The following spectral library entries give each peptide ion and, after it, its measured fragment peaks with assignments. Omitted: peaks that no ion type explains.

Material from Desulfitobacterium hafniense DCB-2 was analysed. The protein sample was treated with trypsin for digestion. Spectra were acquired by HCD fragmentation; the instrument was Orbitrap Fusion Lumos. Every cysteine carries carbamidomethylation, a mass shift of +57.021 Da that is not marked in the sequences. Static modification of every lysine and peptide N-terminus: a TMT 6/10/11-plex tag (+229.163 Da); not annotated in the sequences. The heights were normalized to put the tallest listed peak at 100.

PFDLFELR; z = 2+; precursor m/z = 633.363
102.056:7 [E immonium]; 112.088:4 [R-NH3 immonium]; 120.082:44 [F immonium]; 158.094:19 [y1-NH3+]; 175.120:58 [y1+];
201.125:5 [int(DL-CO)]; 229.120:4 [int(DL)]; 230.172:78 [tag ion]; 233.166:6 [int(LF-CO)]; 249.125:4 [int(FE-CO)];
261.162:6 [int(LF)]; 271.179:17 [y2-NH3+]; 277.121:7 [int(FE)]; 288.205:80 [y2+]; 376.189:3 [int(FDL)];
390.205:7 [int(LFE)]; 400.222:3 [y3-NH3+]; 417.249:4 [y3+]; 446.301:7 [a2+]; 474.296:7 [b2+];
564.319:6 [y4+]; 589.323:100 [b3+]; 674.412:4 [a4+]; 677.403:63 [y5+]; 702.408:50 [b4+];
775.402:3 [y6-NH3+]; 792.430:8 [y6+]; 821.482:13 [a5+]; 849.477:35 [b5+]; 939.500:10 [y7+];
950.526:13 [a6+]; 978.520:40 [b6+]
Conf.: near certain, 99%

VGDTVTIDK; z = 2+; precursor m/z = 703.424
173.130:1 [int(TV-CO)]; 201.125:2 [int(TV)]; 230.172:100 [tag ion]; 256.095:2 [int(GDT-H2O)]; 274.106:3 [int(GDT)];
301.246:22 [a1+]; 329.242:20 [b1+]; 359.253:1 [y1-NH3+]; 373.175:2 [int(GDTV)]; 376.279:65 [y1+];
386.264:7 [b2+]; 474.280:1 [y2-NH3+]; 491.307:21 [y2+]; 501.292:73 [b3+]; 574.346:6 [a4+];
584.330:3 [b4-H2O+]; 602.341:27 [b4+]; 604.393:13 [y3+]; 673.415:13 [a5+]; 683.400:3 [b5-H2O+];
687.430:2 [y4-H2O+]; 694.420:6 [p-H2O++]; 701.410:23 [b5+]; 705.441:27 [y4+]; 774.463:5 [a6+];
784.448:10 [b6-H2O+]; 802.459:22 [b6+]; 804.511:9 [y5+]; 887.548:5 [y6-H2O+]; 897.533:6 [b7-H2O+];
905.559:25 [y6+]; 915.544:9 [b7+]; 1012.561:2 [b8-H2O+]; 1020.586:4 [y7+]; 1030.572:31 [b8+];
1059.598:2 [y8-H2O+]; 1077.609:22 [y8+]
Conf.: near certain, 99%